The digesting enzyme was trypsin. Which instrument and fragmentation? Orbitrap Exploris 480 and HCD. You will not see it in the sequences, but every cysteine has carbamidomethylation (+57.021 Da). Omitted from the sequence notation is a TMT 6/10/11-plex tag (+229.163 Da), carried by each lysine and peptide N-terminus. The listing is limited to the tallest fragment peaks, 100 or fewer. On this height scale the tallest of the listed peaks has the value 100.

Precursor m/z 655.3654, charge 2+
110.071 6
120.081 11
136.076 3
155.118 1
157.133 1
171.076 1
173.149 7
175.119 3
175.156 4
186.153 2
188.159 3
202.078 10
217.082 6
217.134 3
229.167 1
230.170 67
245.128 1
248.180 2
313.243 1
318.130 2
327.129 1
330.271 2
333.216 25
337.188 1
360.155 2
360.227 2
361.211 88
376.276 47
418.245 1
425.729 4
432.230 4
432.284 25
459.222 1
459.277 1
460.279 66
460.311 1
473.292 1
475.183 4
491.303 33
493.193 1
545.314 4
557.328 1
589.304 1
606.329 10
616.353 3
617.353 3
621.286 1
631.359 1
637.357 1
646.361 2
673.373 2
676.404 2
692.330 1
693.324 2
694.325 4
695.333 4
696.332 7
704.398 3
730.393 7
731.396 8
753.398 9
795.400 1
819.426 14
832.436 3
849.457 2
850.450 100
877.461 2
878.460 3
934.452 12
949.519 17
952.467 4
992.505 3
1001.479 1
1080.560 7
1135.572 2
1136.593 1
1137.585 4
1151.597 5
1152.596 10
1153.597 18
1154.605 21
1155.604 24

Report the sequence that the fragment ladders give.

A precursor at m/z 655.3654 with charge 2+ means a neutral mass of 1308.716 Da.

Take water plus a proton (19.018) as the start and read the y series from the C-terminus:
y1 376.276: +357.258 = K(+229.16)
y2 491.303: +115.027 = D
y3 606.329: +115.026 = D
y4 753.398: +147.069 = F
y5 850.450: +97.052 = P
y6 949.519: +99.069 = V
From the final y ion to the whole peptide (MH+): 360.20 = M with the terminal +229.16

Stepping through the b ions from the N-terminus, beginning from a proton (1.007):
b1 361.211: +360.204 = M with the terminal +229.16
b2 460.279: +99.068 = V
b3 557.328: +97.049 = P
b4 704.398: +147.070 = F
b5 819.426: +115.028 = D
b6 934.452: +115.026 = D
What is left from the last b ion to MH+ less water: 357.26 = K(+229.16)

It matches MVPFDDK, which is 1308.715 Da by calculation.

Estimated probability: 0.99
Explained peaks:
120.081,immonium F
217.134,PF-CO internal
230.170,cleaved tag
245.128,PF internal
333.216,a1
360.155,PFD internal
361.211,b1
376.276,y1
425.729,y5^2
432.284,a2
459.222,VPFD internal
460.279,b2
473.292,y2-H2O
475.183,PFDD internal
491.303,y2
557.328,b3
589.304,y3-NH3
606.329,y3
646.361,precursor-H2O^2
676.404,a4
704.398,b4
753.398,y4
819.426,b5
832.436,y5-H2O
850.450,y5
934.452,b6
949.519,y6